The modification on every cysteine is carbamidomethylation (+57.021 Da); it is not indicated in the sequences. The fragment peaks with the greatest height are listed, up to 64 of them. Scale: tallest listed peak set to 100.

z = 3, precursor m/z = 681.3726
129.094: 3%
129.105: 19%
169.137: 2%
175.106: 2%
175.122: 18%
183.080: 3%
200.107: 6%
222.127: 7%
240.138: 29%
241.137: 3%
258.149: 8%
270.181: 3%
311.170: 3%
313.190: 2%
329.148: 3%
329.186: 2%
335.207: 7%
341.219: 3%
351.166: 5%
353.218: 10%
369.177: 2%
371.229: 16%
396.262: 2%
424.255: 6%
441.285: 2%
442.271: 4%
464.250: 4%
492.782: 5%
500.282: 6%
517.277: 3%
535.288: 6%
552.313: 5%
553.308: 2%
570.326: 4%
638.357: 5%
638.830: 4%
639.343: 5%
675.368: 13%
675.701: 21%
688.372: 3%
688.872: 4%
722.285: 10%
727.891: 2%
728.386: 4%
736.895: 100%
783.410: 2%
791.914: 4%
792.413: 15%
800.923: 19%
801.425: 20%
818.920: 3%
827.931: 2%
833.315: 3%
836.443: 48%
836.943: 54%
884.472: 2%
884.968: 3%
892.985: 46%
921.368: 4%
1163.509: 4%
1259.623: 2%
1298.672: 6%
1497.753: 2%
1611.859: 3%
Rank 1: EKLAQPVYETVQRPLDR, near certain, 99%
Calculated mass: 2041.0956 Da; Bonds covered: 9 of 16; Protein match: tRNA-dihydrouridine(20) synthase [NAD(P)+]-like (DUS2, Q9NX74); Residues: 381-397; Organism: Homo sapiens; Neutral mass: 2041.096 Da; Stretches of unproven order: Y8-E9, T10-R13, P14-R17
Identified fragments: {"500.282": "y4", "492.782": "y8++", "638.830": "y10++", "688.372": "y11++", "736.895": "y12++", "800.923": "y13++", "836.443": "y14++", "892.985": "y15++", "638.357": "y16+++", "371.229": "b3", "570.326": "b5", "727.891": "y12-H2O++", "728.386": "y12-NH3++", "791.914": "y13-H2O++", "792.413": "y13-NH3++", "827.931": "y14-NH3++", "884.472": "y15-NH3++", "353.218": "b3-H2O", "424.255": "b4-H2O", "552.313": "b5-H2O", "675.368": "prec-H2O+++", "675.701": "prec-NH3+++", "441.285": "int(KLAQ)", "688.872": "y11++ isotope", "801.425": "y13++ isotope", "836.943": "y14++ isotope", "884.968": "y15-NH3++ isotope"}

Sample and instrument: Organism of origin: Homo sapiens. Digestion: trypsin. Ions fragmented via HCD.